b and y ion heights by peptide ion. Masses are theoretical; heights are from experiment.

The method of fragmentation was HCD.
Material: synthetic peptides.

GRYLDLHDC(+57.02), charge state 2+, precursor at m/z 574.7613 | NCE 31
179.048: 9% [y1]
214.130: 5% [b2]
294.075: 34% [y2]
428.227: 24% [b7 2+]
431.134: 21% [y3]
485.741: 76% [b8 2+]
544.218: 21% [y4]
605.304: 100% [b5]
659.245: 4% [y5]
718.388: 75% [b6]
855.447: 22% [b7]
935.393: 4% [y7]

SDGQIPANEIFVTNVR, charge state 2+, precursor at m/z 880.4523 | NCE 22
175.119: 1% [y1]
203.066: 1% [b2]
260.088: 1% [b3]
274.187: 1% [y2]
388.146: 21% [b4]
388.230: 2% [y3]
489.274: 6% [y8 2+]
489.278: 6% [y4]
501.230: 35% [b5]
588.346: 3% [y5]
598.283: 1% [b6]
630.341: 14% [y11 2+]
669.320: 1% [b7]
686.883: 5% [y12 2+]
735.415: 6% [y6]
750.912: 1% [y13 2+]
779.423: 2% [y14 2+]
783.363: 1% [b8]
836.936: 1% [y15 2+]
848.499: 3% [y7]
912.406: 1% [b9]
977.541: 2% [y8]
1025.490: 2% [b10]
1091.584: 3% [y9]
1162.621: 2% [y10]
1172.558: 1% [b11]
1259.674: 100% [y11]
1271.627: 3% [b12]
1372.758: 5% [y12]
1585.786: 1% [b15]

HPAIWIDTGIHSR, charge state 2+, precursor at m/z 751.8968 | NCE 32
175.119: 12% [y1]
235.119: 100% [b2]
262.151: 5% [y2]
306.156: 10% [b3]
393.199: 1% [y7 2+]
399.210: 7% [y3]
419.240: 10% [b4]
496.253: 1% [b9 2+]
512.294: 2% [y4]
542.780: 3% [y9 2+]
569.315: 6% [y5]
599.322: 4% [y10 2+]
605.319: 3% [b5]
634.841: 2% [y11 2+]
670.363: 56% [y6]
683.367: 20% [y12 2+]
718.404: 2% [b6]
785.390: 29% [y7]
833.430: 2% [b7]
898.474: 30% [y8]
991.500: 1% [b9]
1084.553: 54% [y9]
1104.584: 1% [b10]
1197.637: 43% [y10]
1268.675: 50% [y11]
1328.675: 1% [b12]
1365.727: 26% [y12]

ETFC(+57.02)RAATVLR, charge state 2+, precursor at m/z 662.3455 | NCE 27
175.119: 83% [y1]
231.098: 5% [b2]
288.203: 13% [y2]
387.271: 4% [y3]
393.751: 6% [y7 2+]
469.213: 5% [b8 2+]
473.766: 6% [y8 2+]
488.319: 10% [y4]
547.300: 7% [y9 2+]
559.356: 13% [y5]
597.824: 100% [y10 2+]
630.393: 20% [y6]
694.298: 8% [b5]
836.372: 8% [b7]
937.420: 9% [b8]
1036.488: 26% [b9]
1149.572: 50% [b10]

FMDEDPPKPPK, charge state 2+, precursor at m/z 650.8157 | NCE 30
147.113: 22% [y1]
244.166: 11% [y2]
279.116: 18% [b2]
332.213: 4% [y6 2+]
341.218: 55% [y3]
394.143: 15% [b3]
511.761: 3% [y9 2+]
566.366: 4% [y5]
577.282: 4% [y10 2+]
638.213: 17% [b5]
663.419: 100% [y6]
907.488: 5% [y8]
1022.515: 38% [y9]

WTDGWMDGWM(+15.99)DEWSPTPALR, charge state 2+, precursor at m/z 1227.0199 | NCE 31
175.119: 23% [y1]
288.134: 7% [b2]
288.203: 11% [y2]
359.240: 4% [y3]
403.161: 5% [b3]
456.293: 71% [y4]
460.183: 14% [b4]
557.341: 7% [y5]
646.262: 9% [b5]
654.393: 100% [y6]
741.425: 97% [y7]
777.302: 7% [b6]
892.329: 6% [b7]
927.505: 32% [y8]
949.351: 3% [b8]
997.432: 1% [y16 2+]
1056.547: 27% [y9]
1135.430: 1% [b9]
1171.574: 30% [y10]
1318.610: 8% [y11]
1504.689: 3% [y12]
1561.710: 7% [y13]
1676.737: 5% [y14]
1807.778: 3% [y15]

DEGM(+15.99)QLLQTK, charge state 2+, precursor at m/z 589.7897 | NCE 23
147.113: 30% [y1]
245.077: 82% [b2]
248.160: 100% [y2]
302.098: 32% [b3]
365.727: 1% [y6 2+]
376.219: 96% [y3]
439.244: 19% [y7 2+]
449.134: 34% [b4]
467.755: 84% [y8 2+]
489.303: 97% [y4]
532.276: 11% [y9 2+]
577.192: 22% [b5]
602.387: 51% [y5]
690.276: 36% [b6]
730.446: 65% [y6]
803.360: 32% [b7]
877.481: 12% [y7]
931.419: 22% [b8]
934.503: 96% [y8]
1032.467: 9% [b9]

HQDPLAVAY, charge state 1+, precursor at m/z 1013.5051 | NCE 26
266.125: 12% [b2]
381.152: 42% [b3]
478.204: 3% [b4]
591.289: 19% [b5]
633.361: 27% [y6]
662.326: 49% [b6]
748.388: 8% [y7]
761.394: 100% [b7]
832.431: 77% [b8]
876.446: 7% [y8]

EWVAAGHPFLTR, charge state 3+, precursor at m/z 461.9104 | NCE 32
175.119: 8% [y1]
276.167: 1% [y2]
316.129: 7% [b2]
317.190: 8% [y5 2+]
385.719: 9% [y6 2+]
389.251: 3% [y3]
414.230: 10% [y7 2+]
449.748: 21% [y8 2+]
485.267: 46% [y9 2+]
534.801: 16% [y10 2+]
536.319: 7% [y4]
605.306: 5% [b11 2+]
633.372: 100% [y5]
770.431: 3% [y6]
827.452: 6% [y7]
898.489: 5% [y8]
969.526: 1% [y9]

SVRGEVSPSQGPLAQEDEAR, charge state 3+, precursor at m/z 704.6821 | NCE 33
175.119: 11% [y1]
187.108: 2% [b2]
246.156: 19% [y2]
343.209: 3% [b3]
358.190: 3% [b7 2+]
375.199: 19% [y3]
406.717: 9% [b8 2+]
450.233: 5% [b9 2+]
490.226: 19% [y4]
514.262: 2% [b10 2+]
514.754: 39% [y9 2+]
529.273: 19% [b5]
542.773: 24% [b11 2+]
543.265: 21% [y10 2+]
591.299: 9% [b12 2+]
619.268: 41% [y5]
628.341: 31% [b6]
647.841: 6% [b13 2+]
683.360: 2% [b14 2+]
699.336: 9% [y13 2+]
715.373: 100% [b7]
747.327: 71% [y6]
818.364: 96% [y7]
899.458: 28% [b9]
931.448: 27% [y8]
1027.517: 38% [b10]
1028.501: 82% [y9]
1084.538: 53% [b11]
1085.522: 93% [y10]
1213.581: 3% [y11]
1300.613: 2% [y12]

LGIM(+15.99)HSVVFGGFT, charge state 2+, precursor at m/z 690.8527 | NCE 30
120.066: 41% [y1]
171.113: 3% [b2]
267.134: 78% [y2]
284.197: 5% [b3]
324.155: 5% [y3]
328.165: 1% [b6 2+]
377.699: 7% [b7 2+]
427.234: 10% [b8 2+]
431.232: 7% [b4]
500.768: 6% [b9 2+]
528.245: 22% [y5]
529.279: 16% [b10 2+]
557.789: 20% [b11 2+]
568.291: 17% [b5]
627.314: 8% [y6]
631.324: 2% [b12 2+]
655.323: 27% [b6]
726.382: 18% [y7]
754.392: 61% [b7]
853.460: 99% [b8]
950.473: 2% [y9]
1000.528: 36% [b9]
1057.550: 18% [b10]
1114.571: 100% [b11]
1261.640: 7% [b12]
1267.614: 1% [y12]

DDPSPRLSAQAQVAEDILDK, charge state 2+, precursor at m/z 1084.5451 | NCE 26
147.113: 1% [y1]
262.140: 1% [y2]
375.224: 2% [y3]
488.308: 3% [y4]
603.335: 1% [y5]
803.415: 1% [y7]
840.895: 2% [b16 2+]
877.476: 1% [y16 2+]
897.437: 1% [b17 2+]
902.483: 1% [y8]
969.518: 100% [y18 2+]
1011.492: 3% [b19 2+]
1027.032: 12% [y19 2+]
1067.512: 1% [b10]
1565.755: 1% [b15]
1680.782: 1% [b16]

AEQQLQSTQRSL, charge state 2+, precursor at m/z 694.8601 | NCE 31
201.087: 25% [b2]
219.134: 2% [y2]
329.146: 23% [b3]
375.235: 14% [y3]
457.204: 19% [b4]
466.762: 1% [y8 2+]
503.294: 15% [y4]
570.288: 16% [b5]
594.820: 2% [y10 2+]
604.341: 24% [y5]
691.373: 81% [y6]
698.347: 2% [b6]
785.379: 2% [b7]
819.432: 100% [y7]
932.516: 72% [y8]
1060.575: 36% [y9]
1170.586: 2% [b10]
1188.633: 10% [y10]

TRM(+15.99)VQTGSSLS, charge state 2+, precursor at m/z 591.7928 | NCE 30
106.050: 7% [y1]
219.134: 35% [y2]
258.156: 5% [b2]
306.166: 5% [y3]
316.663: 4% [b5 2+]
367.187: 10% [b6 2+]
395.697: 27% [b7 2+]
439.213: 14% [b8 2+]
482.729: 10% [b9 2+]
504.260: 14% [b4]
551.267: 9% [y6]
632.318: 51% [b5]
679.326: 3% [y7]
733.366: 22% [b6]
790.388: 22% [b7]
877.420: 29% [b8]
964.452: 100% [b9]
1077.536: 7% [b10]